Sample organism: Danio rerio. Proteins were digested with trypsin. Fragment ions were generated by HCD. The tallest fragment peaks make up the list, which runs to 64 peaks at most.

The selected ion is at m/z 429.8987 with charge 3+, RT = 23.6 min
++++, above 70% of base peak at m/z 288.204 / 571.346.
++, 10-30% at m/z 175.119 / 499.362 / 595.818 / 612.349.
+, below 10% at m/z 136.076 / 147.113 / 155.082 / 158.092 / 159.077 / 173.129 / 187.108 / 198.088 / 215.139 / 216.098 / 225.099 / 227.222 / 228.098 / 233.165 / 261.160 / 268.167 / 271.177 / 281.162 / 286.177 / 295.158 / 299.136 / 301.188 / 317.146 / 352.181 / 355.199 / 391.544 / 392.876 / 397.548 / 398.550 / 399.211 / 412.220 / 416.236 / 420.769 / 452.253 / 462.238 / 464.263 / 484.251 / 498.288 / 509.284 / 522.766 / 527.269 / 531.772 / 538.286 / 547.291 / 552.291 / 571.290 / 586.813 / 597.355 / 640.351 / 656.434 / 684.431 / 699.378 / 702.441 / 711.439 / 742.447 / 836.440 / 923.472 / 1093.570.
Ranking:
  PPGLSHSPRPDK, probability 99%
Mods: none; Monoisotopic mass: 1286.6731 Da; Error: +0.9 ppm; Bonds covered: 7 of 11; Protein match: Sodium/potassium-transporting ATPase subunit beta (atp1b1a, Q6NYH5); Location: 73-84; Order not shown by the fragments: G3-L4, P8-D11
Matched peaks: 147.113 y1 | 612.349 y5 | 699.378 y6 | 836.440 y7 | 923.472 y8 | 462.238 y8++ | 1093.570 y10 | 547.291 y10++ | 595.818 y11++ | 397.548 y11+++ | 452.253 b5 | 295.158 b6++ | 571.290 b11++ | 538.286 y10-H2O++ | 586.813 y11-H2O++